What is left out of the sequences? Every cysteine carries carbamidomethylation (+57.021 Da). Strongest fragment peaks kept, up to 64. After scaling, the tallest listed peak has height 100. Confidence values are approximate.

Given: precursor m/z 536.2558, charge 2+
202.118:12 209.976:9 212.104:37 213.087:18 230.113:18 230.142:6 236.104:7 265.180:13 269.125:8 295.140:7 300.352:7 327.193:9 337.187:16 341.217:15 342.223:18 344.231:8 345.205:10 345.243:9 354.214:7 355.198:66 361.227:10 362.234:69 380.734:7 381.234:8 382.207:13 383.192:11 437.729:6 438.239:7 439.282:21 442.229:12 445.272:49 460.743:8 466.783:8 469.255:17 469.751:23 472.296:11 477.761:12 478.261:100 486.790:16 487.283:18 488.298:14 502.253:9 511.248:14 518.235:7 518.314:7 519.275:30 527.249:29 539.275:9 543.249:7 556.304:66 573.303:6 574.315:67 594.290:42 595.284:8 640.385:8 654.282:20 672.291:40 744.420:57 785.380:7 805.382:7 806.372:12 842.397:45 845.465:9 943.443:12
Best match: QTGIET[Phospho]PNK[Label:2H(4)]
ID confidence: very high
Modifications: phosphorylation on T6 and a SILAC label on K9
Chemical formula: C41H67[2H]4N12O19P
Error: +2.2 ppm
Share of listed intensity explained: 45%
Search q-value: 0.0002
From protein: Nuclear pore complex protein Nup153 (NUP153, P49790)
Precursor neutral mass: 1070.497 Da
Order taken from the database: N8-K9
Interpreted peaks: {"265.180": "y2", "362.234": "y3", "543.249": "y4", "672.291": "y5", "785.380": "y6", "842.397": "y7", "943.443": "y8", "230.113": "b2", "345.205": "y3-NH3", "445.272": "y4-H3PO4", "574.315": "y5-H3PO4", "654.282": "y5-H2O", "744.420": "y7-H3PO4", "845.465": "y8-H3PO4", "212.104": "b2-H2O", "213.087": "b2-NH3", "269.125": "b3-H2O", "382.207": "b4-H2O", "383.192": "b4-NH3", "511.248": "b5-H2O", "202.118": "a2", "527.249": "p-H2O^2"}

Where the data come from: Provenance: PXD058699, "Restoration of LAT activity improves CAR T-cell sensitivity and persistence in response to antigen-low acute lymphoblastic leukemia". The sample is from Homo sapiens. Experimental condition: strain: Jurkat (CD22BBz CAR clone) co-incubated with NALM6; material: cells; time: 15 min co-incubation; extract: phosphopeptides (TiO2 and Fe-NTA enrichment); fraction: high pH fraction 11. Protein cleavage by trypsin. Run on Q Exactive HF-X, fragmented with HCD.